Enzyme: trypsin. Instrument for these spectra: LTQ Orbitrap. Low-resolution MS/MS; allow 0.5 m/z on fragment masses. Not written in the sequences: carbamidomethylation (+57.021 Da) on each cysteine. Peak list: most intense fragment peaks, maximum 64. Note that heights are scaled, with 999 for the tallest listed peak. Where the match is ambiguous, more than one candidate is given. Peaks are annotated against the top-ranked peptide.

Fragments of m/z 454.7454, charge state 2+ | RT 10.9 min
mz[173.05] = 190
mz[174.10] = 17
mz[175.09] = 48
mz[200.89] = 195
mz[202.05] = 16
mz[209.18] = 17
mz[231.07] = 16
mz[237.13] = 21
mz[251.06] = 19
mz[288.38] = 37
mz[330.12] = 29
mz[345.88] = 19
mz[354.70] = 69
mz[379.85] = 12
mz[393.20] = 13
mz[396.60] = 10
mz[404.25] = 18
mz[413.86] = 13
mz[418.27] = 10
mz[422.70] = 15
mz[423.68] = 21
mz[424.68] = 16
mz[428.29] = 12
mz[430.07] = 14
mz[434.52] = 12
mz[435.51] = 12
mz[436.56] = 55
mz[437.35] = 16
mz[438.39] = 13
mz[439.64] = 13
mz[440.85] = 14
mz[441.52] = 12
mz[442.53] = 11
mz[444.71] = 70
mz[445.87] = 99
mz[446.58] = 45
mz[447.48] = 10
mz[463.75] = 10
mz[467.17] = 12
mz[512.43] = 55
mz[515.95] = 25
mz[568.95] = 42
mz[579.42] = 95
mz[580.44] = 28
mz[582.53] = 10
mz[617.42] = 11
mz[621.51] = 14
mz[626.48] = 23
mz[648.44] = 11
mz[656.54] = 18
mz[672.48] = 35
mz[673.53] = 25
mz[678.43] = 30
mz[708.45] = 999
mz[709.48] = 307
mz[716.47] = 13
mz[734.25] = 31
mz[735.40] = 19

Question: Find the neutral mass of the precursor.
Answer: 907.476 Da, i.e. (m/z − 1.00728) × 2.

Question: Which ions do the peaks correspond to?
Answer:
a2	173.05
y1	175.09
b2	200.89
y2	288.38
b3	330.12
y5++	354.70
precursor-H2O++	445.87
y4	579.42
y4 isotope	580.44
y5	708.45
y5 isotope	709.48
b6	734.25
b6 isotope	735.40

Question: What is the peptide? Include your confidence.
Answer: {"TVEQYIR": "90%"}

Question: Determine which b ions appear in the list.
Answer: b2, b3 and b6.